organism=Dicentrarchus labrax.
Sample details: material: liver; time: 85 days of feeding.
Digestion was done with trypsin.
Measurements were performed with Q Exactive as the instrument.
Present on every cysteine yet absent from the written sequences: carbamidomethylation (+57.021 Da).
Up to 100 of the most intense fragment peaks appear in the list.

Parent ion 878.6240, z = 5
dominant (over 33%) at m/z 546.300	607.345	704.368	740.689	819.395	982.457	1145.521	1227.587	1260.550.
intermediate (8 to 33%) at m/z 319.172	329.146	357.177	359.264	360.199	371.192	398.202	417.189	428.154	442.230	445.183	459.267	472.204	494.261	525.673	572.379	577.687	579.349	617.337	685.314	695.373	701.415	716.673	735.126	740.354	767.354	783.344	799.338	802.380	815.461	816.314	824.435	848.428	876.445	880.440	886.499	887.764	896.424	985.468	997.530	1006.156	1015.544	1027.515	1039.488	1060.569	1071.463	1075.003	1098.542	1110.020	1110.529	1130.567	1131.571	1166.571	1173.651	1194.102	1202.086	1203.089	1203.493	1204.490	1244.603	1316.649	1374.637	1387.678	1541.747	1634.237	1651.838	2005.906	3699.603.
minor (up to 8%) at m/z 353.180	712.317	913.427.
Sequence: HEAFESDLAAHQDRVEQIAAIAQELNELDYYDSASVNAR
Match confidence: good, 90%
Mods: none; Formula: C188H286N54O68; Calculated monoisotopic mass: 4388.0581 Da; Error: +5.8 ppm; Intensity explained: 48%; Bonds covered: 16 of 38; Species: Dicentrarchus labrax; Residues whose order the peaks leave open: H1-D7, L8-A10, H11-A19, Q23-E27, N37-R39
Peak annotations: {"329.146": "int. AQE", "353.180": "int. EQI-H2O", "357.177": "int. VEQ", "360.199": "y3", "371.192": "int. EQI", "442.230": "int. EQIA", "459.267": "y4", "472.204": "int. NELD", "546.300": "y5", "617.337": "y6", "704.368": "y7", "716.673": "b19 3+", "740.354": "b20 3+", "740.689": "b20 3+ M+1", "816.314": "b7", "819.395": "y8", "982.457": "y9", "1006.156": "b27 3+", "1071.463": "b10", "1110.020": "b20 2+", "1110.529": "b20 2+ M+1", "1145.521": "y10", "1166.571": "b21 2+", "1202.086": "b22 2+", "1260.550": "y11"}
Another precursor seems to contribute: SNGWWVASIDMAANDEANENVIVK/3 at m/z 878.42, with y3 359.264, b4 445.183, y5 572.379, y6 701.415, y7 815.461, y8 886.499, y9 1015.544, y10 1130.567, y11 1244.603